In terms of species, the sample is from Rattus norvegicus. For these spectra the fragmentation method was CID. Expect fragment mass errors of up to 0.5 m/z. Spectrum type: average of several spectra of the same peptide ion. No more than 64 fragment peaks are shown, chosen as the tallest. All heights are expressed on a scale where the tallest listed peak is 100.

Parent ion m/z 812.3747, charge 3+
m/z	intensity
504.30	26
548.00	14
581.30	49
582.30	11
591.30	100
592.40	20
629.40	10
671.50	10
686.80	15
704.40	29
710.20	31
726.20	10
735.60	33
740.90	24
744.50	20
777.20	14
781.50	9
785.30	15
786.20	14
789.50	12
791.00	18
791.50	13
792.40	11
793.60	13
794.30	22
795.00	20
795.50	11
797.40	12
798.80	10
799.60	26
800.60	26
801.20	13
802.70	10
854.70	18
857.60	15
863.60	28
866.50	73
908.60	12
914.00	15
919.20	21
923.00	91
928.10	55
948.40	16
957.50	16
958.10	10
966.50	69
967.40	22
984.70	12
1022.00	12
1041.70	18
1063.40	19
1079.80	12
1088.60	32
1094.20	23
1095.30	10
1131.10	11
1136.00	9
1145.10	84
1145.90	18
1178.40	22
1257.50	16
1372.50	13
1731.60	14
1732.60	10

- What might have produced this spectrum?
  Q(pyro)LENLEQQKYDDEDISEDIK
Confidence: 99%

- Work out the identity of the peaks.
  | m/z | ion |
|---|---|
| 504.30 | y4 |
| 591.30 | y5 |
| 704.40 | y6 |
| 1063.40 | y9 |
| 1178.40 | y10 |
| 671.50 | y11(2+) |
| 735.60 | y12(2+) |
| 799.60 | y13(2+) |
| 863.60 | y14(2+) |
| 928.10 | y15(2+) |
| 984.70 | y16(2+) |
| 1041.70 | y17(2+) |
| 581.30 | b5 |
| 710.20 | b6 |
| 548.00 | b9(2+) |
| 1257.50 | b10 |
| 629.40 | b10(2+) |
| 1372.50 | b11 |
| 686.80 | b11(2+) |
| 744.50 | b12(2+) |
| 1731.60 | b14 |
| 866.50 | b14(2+) |
| 923.00 | b15(2+) |
| 1088.60 | b18(2+) |
| 1145.10 | b19(2+) |
| 857.60 | b14-H2O(2+) |
| 914.00 | b15-H2O(2+) |
| 957.50 | b16-H2O(2+) |
| 1022.00 | b17-H2O(2+) |
| 1136.00 | b19-H2O(2+) |
| 948.40 | y8 or b8-H2O |
| 966.50 | b8 or b16(2+) |
| 582.30 | b5+i |
| 592.40 | y5+i |
| 1732.60 | b14+i |

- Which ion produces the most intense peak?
  Assignment for m/z 591.30: y5, i.e. the last 5 residues (SEDIK), charge 1+.

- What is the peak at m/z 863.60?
  That's y14(2+) at m/z 863.60, in other words the last 14 residues (QQKYDDEDISEDIK), charge 2+.